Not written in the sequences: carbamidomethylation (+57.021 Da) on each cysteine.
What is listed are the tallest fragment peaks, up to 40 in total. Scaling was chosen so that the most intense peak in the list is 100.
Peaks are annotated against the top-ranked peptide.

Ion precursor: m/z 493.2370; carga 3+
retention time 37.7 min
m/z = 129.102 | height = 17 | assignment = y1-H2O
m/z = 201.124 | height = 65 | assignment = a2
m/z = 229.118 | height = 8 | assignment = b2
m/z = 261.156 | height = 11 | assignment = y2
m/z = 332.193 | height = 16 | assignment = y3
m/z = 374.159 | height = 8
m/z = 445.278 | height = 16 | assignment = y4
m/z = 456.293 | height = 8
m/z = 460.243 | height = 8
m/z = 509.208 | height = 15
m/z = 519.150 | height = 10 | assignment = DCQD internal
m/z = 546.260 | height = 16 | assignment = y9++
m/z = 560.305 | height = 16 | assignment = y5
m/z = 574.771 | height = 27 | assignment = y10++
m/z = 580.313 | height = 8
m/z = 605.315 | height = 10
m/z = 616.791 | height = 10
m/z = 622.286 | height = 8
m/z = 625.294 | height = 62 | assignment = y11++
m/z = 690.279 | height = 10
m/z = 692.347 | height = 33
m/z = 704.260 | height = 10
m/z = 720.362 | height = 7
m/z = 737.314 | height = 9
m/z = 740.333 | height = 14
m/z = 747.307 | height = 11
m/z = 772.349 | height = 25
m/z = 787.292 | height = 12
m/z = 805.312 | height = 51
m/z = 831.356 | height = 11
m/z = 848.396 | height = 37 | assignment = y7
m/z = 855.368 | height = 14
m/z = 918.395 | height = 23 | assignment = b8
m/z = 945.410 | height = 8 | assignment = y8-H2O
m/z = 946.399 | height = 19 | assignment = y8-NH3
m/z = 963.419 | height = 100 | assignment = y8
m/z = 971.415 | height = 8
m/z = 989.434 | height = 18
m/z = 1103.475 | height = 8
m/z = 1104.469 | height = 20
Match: DITGKDCQDIANK, near certain
Calculated monoisotopic mass: 1476.6879 Da
Matched intensity: 57%
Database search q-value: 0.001
Protein's organism: Homo sapiens
Observed mass: 1476.689 Da
Peptide ends: one end was not made by the enzyme

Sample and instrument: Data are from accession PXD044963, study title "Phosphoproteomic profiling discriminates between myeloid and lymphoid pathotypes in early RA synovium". The sample comes from Homo sapiens. Recorded for this sample: material: synovial tissue biopsy; clinical group: rheumatoid arthritis, lymphoid pathotype; treatment: none (treatment-naive); extract: total proteome. Proteolysis was carried out with trypsin. Instrument for these spectra: Q Exactive.